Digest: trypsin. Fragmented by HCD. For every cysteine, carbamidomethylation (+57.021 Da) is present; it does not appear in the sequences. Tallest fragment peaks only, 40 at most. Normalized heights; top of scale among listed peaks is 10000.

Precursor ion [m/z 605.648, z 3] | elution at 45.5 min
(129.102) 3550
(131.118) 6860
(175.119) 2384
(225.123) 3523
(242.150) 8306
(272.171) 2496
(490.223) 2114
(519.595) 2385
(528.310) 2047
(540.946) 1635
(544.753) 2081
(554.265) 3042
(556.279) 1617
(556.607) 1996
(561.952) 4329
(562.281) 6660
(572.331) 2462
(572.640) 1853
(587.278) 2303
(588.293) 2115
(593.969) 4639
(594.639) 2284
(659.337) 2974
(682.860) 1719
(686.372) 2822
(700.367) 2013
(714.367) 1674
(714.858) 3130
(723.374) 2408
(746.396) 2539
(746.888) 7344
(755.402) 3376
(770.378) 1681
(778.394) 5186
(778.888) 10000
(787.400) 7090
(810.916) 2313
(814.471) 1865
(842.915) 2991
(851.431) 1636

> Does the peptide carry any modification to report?
Yes, specifically oxidation on M5.

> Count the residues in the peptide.
Length: 14 residues.

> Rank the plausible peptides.
LQQQM[Oxidation]DLQKNHIFR
Assignment confidence: very strong, 99%
Other candidates: none found

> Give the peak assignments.
175.119 (y1) | 225.123 (b2-NH3) | 242.150 (b2) | 528.310 (y8²⁺) | 556.279 (b9-H2O²⁺) | 572.331 (y4) | 659.337 (y10²⁺) | 686.372 (y5) | 714.367 (y11-H2O²⁺) | 714.858 (y11-NH3²⁺) | 723.374 (y11²⁺) | 755.402 (y12-CH4SO²⁺) | 778.394 (y12-H2O²⁺) | 778.888 (y12-NH3²⁺) | 787.400 (y12²⁺) | 814.471 (y6) | 842.915 (y13-NH3²⁺) | 851.431 (y13²⁺)

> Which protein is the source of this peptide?
Citron Rho-interacting kinase (CIT, O14578), residues 1159 to 1172.

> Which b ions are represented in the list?
b2.